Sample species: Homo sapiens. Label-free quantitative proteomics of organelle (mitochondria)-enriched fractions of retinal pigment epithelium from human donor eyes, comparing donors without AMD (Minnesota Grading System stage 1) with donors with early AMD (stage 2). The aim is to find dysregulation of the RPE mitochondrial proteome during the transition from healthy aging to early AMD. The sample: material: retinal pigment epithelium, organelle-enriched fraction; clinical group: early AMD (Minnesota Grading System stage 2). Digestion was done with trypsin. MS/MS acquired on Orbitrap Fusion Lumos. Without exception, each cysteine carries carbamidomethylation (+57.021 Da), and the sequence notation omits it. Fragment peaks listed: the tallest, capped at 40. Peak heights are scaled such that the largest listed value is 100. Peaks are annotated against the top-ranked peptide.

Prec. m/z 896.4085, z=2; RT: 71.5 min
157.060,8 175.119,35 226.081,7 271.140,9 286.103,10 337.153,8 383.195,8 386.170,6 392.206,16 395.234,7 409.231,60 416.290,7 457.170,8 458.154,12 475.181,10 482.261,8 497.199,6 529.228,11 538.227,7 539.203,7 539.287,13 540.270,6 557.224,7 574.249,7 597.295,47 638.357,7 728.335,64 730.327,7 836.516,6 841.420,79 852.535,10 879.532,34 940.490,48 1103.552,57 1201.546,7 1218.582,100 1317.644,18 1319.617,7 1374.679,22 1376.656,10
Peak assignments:
mz,ion
175.119,y1 +R
409.231,y3 +PH
540.270,y4 +M
597.295,y5 +G
728.335,y6 +M
841.420,y7 +I
940.490,y8 +V
1103.552,y9 +Y
1218.582,y10 +D
1317.644,y11 +V
1374.679,y12 +G
475.181,b5
574.249,b6 +V
392.206,y3-NH3
1201.546,y10-NH3
157.060,b2-H2O
286.103,b3-H2O
457.170,b5-H2O
458.154,b5-NH3
557.224,b6-NH3
271.140,int NGV
386.170,int NGVD
Candidate peptides:
1) SSENGVDYVIMGMPHR (prob. 99%)
Mods: none
Calculated mass: 1790.8080 Da
Share of listed intensity explained: 79%
Bond coverage: 11 of 15
From protein: 2-oxoglutarate dehydrogenase complex component E1 (OGDH, Q02218)
Observed mass: 1790.802 Da